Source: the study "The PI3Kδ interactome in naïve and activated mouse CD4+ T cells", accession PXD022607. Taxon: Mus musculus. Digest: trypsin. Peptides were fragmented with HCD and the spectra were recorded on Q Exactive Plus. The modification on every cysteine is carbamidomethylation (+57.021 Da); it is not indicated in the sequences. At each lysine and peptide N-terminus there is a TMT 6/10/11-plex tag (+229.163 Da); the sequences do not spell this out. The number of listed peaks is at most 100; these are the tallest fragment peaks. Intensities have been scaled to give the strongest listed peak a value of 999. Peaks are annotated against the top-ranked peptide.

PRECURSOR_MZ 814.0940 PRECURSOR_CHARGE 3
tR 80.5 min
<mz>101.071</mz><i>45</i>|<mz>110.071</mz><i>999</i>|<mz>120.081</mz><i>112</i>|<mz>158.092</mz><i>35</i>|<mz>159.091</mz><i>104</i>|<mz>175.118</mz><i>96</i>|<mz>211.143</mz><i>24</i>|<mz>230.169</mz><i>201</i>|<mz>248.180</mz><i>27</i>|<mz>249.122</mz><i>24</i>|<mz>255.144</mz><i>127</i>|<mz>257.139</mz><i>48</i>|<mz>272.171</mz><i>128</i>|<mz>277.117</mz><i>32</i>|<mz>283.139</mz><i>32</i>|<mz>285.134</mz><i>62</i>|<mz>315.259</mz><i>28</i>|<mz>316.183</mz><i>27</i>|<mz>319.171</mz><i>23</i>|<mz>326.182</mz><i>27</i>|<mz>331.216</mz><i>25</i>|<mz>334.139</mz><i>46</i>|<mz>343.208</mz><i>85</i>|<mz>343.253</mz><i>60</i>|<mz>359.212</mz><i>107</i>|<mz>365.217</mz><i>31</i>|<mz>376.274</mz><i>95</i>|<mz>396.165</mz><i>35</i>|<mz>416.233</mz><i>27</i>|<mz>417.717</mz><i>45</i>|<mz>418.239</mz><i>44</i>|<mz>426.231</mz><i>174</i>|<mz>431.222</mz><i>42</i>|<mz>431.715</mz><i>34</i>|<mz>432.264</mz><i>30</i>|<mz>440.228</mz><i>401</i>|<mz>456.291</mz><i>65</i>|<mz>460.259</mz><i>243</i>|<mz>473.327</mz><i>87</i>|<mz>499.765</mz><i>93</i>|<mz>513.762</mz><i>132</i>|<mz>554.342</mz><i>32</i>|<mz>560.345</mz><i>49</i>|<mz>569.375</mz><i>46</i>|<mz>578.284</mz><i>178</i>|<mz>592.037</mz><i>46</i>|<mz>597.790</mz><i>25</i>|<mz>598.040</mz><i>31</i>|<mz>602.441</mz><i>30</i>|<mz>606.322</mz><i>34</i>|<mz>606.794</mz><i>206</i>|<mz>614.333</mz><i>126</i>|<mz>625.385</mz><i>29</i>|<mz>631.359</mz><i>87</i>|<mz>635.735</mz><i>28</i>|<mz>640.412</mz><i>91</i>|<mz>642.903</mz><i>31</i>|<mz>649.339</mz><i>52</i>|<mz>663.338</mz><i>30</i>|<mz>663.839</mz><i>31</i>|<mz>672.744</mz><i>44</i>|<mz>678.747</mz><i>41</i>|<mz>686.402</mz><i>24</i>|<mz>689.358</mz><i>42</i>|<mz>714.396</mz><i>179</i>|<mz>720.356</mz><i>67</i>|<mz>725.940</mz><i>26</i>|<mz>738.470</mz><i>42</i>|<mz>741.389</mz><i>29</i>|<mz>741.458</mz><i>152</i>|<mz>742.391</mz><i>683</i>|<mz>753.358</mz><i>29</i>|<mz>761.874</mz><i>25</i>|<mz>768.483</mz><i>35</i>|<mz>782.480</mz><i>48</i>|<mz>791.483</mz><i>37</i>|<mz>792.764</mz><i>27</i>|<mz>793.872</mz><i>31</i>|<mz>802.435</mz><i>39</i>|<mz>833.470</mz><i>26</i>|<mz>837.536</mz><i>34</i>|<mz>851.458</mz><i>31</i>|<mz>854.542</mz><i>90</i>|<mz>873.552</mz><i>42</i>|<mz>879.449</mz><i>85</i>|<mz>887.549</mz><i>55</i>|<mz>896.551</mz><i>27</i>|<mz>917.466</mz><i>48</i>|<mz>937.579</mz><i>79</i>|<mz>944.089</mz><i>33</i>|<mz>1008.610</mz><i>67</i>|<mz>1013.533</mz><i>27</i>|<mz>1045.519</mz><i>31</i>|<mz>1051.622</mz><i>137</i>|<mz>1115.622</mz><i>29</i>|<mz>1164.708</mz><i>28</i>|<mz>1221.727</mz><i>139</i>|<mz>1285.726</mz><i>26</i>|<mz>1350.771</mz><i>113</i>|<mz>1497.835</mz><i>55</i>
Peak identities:
- y1, 175.118
- y2, 272.171
- y3, 343.208
- y4, 456.291
- y5, 569.375
- y6, 640.412
- y7, 741.458
- y8, 854.542
- y10, 1115.622
- y12, 1285.726
- b1, 359.212
- b2, 460.259
- b4, 614.333
- b5, 742.391
- b6, 879.449
- b6^2, 440.228
- b7^2, 513.762
- b8^2, 578.284
- b9^2, 606.794
- b10^2, 663.338
- b11^2, 720.356
- b12^2, 793.872
- y1-NH3, 158.092
- y2-NH3, 255.144
- y3-NH3, 326.182
- y9-CH4SO, 937.579
- y10-CH4SO, 1051.622
- y11-CH4SO, 1164.708
- y12-CH4SO, 1221.727
- y13-CH4SO, 1350.771
- y14-CH4SO, 1497.835
- b6-H2O^2, 431.222
- b6-NH3^2, 431.715
- b9-H2O^2, 597.790
- a1, 331.216
- a2, 432.264
- a5, 714.396
- a6, 851.458
- p-CH4SO^3, 792.764
- int(FE-CO), 249.122
- int(HF-CO), 257.139
- int(FE), 277.117
- int(PGQ), 283.139
- int(HF), 285.134
- int(FEG), 334.139
- imm Q, 101.071
- imm H, 110.071
- imm F, 120.081
- tag ion, 230.169
- b10^2 13C, 663.839
Shortlist:
#1 ETPGQHFEGLNM(ox)LTALLAPR, probability 0.99
Mods: oxidation on M12
Molecular formula: C105[13C]4H175N28[15N]O32S
Explained intensity: 72%
Bond coverage: 18 of 19
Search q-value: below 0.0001
Species: Mus musculus
Precursor neutral mass: 2439.260 Da
Order not shown by the fragments: P3-G4